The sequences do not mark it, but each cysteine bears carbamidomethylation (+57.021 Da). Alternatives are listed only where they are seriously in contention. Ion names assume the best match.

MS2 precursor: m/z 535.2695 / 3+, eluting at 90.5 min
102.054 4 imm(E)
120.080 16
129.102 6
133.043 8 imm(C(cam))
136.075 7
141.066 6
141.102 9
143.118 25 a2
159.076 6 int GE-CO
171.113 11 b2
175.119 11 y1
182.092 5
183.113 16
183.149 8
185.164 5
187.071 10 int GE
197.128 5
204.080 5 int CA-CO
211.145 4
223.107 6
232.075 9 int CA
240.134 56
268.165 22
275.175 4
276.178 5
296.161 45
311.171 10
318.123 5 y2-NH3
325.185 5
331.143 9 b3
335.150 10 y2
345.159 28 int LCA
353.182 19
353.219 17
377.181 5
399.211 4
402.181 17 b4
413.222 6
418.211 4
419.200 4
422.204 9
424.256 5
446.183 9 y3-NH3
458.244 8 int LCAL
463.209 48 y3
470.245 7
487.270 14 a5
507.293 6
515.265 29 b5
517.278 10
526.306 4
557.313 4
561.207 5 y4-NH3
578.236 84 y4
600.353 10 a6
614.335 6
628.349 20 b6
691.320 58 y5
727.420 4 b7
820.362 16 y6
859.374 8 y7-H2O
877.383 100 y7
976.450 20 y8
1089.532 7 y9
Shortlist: {"GLCALLVGELDQCR": 0.99}
Modified residues: only the fixed ones
Chemical formula: C66H114N20O22S2
Precursor mass error: +0.5 ppm
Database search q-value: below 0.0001
Source protein: ARC6 IMS domain-containing protein (KIW84_060142, A0A9D4W021)
Taxon: Pisum sativum
Stretches of unproven order: G1-L2

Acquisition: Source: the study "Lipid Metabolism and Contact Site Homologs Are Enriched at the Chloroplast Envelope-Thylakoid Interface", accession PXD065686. The origin of the sample is Lathyrus oleraceus. Sample conditions: material: chloroplast membrane fraction; extract: sucrose gradient membrane fraction, in-gel tryptic digest. Proteolysis: trypsin. The peptides were measured on Orbitrap Eclipse.